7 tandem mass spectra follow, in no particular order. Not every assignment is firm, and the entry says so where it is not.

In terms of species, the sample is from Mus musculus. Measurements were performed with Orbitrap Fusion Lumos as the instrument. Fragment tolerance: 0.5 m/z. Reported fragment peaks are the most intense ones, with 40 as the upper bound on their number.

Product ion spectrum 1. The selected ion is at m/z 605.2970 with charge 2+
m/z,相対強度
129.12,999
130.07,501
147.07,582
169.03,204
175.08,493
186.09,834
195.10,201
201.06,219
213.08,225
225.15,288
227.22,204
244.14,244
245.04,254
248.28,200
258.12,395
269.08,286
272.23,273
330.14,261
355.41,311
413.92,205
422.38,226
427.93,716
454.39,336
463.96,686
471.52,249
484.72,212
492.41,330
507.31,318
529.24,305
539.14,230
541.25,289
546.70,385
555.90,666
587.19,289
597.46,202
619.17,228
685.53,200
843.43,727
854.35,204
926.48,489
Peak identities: no assignments
Proposed peptides: unassigned
Observed mass: 1208.579 Da

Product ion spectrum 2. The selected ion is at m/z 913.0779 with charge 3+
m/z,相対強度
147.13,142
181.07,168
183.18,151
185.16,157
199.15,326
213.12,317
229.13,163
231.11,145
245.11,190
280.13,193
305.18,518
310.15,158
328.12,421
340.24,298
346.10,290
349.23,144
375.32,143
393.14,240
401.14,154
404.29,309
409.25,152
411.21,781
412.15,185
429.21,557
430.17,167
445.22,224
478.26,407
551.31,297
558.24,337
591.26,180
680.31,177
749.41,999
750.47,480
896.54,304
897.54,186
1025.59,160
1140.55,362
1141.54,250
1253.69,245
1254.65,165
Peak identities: 147.13 is y1; 181.07 is b2-H2O; 199.15 is b2; 305.18 is y3; 310.15 is b3-H2O; 328.12 is b3; 375.32 is y7^2; 401.14 is a4; 404.29 is y4; 411.21 is b4-H2O; 412.15 is b4-H2O 13C; 429.21 is b4; 430.17 is b4 13C; 551.31 is y5; 558.24 is b5-H2O; 749.41 is y7; 750.47 is y7 13C; 896.54 is y8; 897.54 is y8 13C; 1025.59 is y9; 1140.55 is y10; 1141.54 is y10 13C; 1253.69 is y11; 1254.65 is y11 13C
Proposed peptides:
1. [Dehydrated]-ESETFSDSS[Phospho]PIEIIDEFPTFVSAK 75%
2. [Dehydrated]-ESETFSDS[Phospho]SPIEIIDEFPTFVSAK 15%
3. [Dehydrated]-ESETFS[Phospho]DSSPIEIIDEFPTFVSAK 5%
The fragments leave the site open.
Protein: Reticulon-4 (Rtn4, Q99P72)
Observed mass: 2736.212 Da

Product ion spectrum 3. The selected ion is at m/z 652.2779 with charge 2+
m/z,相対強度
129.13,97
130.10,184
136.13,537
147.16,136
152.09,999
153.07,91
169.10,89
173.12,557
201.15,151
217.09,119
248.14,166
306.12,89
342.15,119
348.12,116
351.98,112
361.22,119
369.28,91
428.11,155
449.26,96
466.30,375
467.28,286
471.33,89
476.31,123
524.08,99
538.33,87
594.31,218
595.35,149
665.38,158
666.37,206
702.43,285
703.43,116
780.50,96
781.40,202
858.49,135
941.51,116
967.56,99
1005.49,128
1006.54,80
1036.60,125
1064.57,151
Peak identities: 129.13 is y1-H2O; 130.10 is y1-NH3; 147.16 is y1; 173.12 is a2; 201.15 is b2; 248.14 is y2; 348.12 is b3; 351.98 is y6^2; 361.22 is y3; 476.31 is y4; 702.43 is y6; 703.43 is y6 13C; 858.49 is y8-H3PO4; 1005.49 is y9-H3PO4; 1006.54 is y9-H3PO4 13C
Proposed peptides:
1. SLM[Oxidation]SS[Phospho]PEDLTK 70%
2. SLM[Oxidation]S[Phospho]SPEDLTK 30%
The fragments leave the site open.
Protein: Microtubule-associated protein 1B (Map1b, P14873)
Observed mass: 1302.541 Da

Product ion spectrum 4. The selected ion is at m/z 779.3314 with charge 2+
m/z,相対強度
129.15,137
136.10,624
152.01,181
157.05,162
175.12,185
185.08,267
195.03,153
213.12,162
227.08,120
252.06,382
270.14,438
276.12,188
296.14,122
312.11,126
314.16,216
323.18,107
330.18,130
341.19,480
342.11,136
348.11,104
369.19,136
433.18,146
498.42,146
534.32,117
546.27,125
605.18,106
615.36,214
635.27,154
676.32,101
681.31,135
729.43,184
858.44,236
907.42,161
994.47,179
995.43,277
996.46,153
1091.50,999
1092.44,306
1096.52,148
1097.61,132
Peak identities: 157.05 is y1-H2O; 175.12 is y1; 213.12 is b2-H3PO4; 270.14 is b3-H3PO4; 369.19 is b4-H3PO4; 433.18 is y4; 534.32 is y5; 546.27 is b5-H2O or y12^2; 605.18 is y6; 676.32 is y7; 907.42 is y10; 994.47 is y11; 1091.50 is y12; 1092.44 is y12 13C
Proposed peptides:
1. [Acetyl]-S[Phospho]TGVPSGSSAATGSNR 55%
2. [Acetyl]-ST[Phospho]GVPSGSSAATGSNR 45%
The fragments leave the site open.
Protein: Vesicle-associated membrane protein 3 (Vamp3, P63024)
Observed mass: 1556.648 Da

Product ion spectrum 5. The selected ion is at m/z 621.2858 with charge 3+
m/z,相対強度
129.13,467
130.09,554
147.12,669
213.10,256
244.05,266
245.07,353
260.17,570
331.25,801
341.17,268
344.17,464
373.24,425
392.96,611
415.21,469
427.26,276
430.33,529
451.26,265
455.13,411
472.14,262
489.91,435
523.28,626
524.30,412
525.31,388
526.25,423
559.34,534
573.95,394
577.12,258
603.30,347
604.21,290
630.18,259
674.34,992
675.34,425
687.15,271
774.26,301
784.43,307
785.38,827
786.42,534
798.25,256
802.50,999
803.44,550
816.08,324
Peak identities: no assignments
Proposed peptides: unidentified
Observed mass: 1860.836 Da

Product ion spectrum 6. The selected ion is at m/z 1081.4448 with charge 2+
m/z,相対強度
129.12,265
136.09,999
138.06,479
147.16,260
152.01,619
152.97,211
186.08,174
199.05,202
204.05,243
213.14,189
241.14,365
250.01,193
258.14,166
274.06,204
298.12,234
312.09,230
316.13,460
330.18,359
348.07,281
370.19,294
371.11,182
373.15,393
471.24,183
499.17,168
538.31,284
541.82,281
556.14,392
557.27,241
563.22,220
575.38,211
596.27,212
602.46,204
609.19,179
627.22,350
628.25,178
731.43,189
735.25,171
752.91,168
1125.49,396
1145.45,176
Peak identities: 129.12 is y1-H2O; 147.16 is y1; 213.14 is a2; 241.14 is b2; 258.14 is y2-H2O; 370.19 is b3; 373.15 is y3; 471.24 is a4; 499.17 is b4; 538.31 is b5-H2O; 556.14 is b5; 563.22 is y11^2; 602.46 is y6; 609.19 is b6-H2O; 627.22 is b6; 628.25 is b6 13C; 731.43 is y7; 1125.49 is y11
Proposed peptides:
1. [Dehydrated]-EEEEGAAATS[Phospho]PPAEEAASPEK 75%
2. [Dehydrated]-EEEEGAAAT[Phospho]SPPAEEAASPEK 25%
The fragments leave the site open.
Protein: Neurofilament heavy polypeptide (Nefh, P19246)
Observed mass: 2160.875 Da

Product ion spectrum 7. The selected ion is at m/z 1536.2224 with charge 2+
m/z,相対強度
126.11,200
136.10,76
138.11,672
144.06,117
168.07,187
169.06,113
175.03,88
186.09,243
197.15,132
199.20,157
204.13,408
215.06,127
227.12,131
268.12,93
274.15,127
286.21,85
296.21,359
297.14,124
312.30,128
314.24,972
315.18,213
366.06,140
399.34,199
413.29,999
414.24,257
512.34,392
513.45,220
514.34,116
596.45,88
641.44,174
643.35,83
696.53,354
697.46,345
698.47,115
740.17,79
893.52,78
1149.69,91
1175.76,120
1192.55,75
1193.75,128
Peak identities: no assignments
Proposed peptides: unknown
Observed mass: 3070.430 Da